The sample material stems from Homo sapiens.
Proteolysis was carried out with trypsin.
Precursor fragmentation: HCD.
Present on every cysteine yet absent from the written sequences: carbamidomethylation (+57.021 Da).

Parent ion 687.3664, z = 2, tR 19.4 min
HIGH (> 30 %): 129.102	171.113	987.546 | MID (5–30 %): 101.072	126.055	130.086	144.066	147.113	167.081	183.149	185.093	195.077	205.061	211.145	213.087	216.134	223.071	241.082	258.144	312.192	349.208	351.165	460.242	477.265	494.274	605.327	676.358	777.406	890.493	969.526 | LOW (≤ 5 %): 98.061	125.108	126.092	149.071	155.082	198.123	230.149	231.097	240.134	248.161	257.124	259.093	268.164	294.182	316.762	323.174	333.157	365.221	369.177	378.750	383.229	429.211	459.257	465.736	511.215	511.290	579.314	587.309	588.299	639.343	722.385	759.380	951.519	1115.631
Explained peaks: 147.113: y1; 248.161: y2; 349.208: y3; 477.265: y4; 605.327: y5; 676.358: y6; 777.406: y7; 890.493: y8; 987.546: y9; 494.274: y9++; 1115.631: y10; 259.093: b2; 129.102: y1-H2O; 130.086: y1-NH3; 230.149: y2-H2O; 459.257: y4-H2O; 460.242: y4-NH3; 587.309: y5-H2O; 588.299: y5-NH3; 969.526: y9-H2O; 241.082: b2-H2O; 369.177: b3-H2O; 579.314: b5-H2O; 144.066: a1; 231.097: a2; 294.182: internal-PLT-H2O; 312.192: internal-PLT; 383.229: internal-PLTA; 429.211: internal-TAQQ; 511.290: internal-PLTAQ; 639.343: internal-PLTAQQ; 101.072: immonium Q
Best match: [Acetyl]-ESKPLTAQQTTK, probability 99%
Precursor mass error: -1.1 ppm
Bond coverage: 10 of 11
From protein: Fibronectin (FN1, P02751)
Position in protein: 985-996
Taxon: Homo sapiens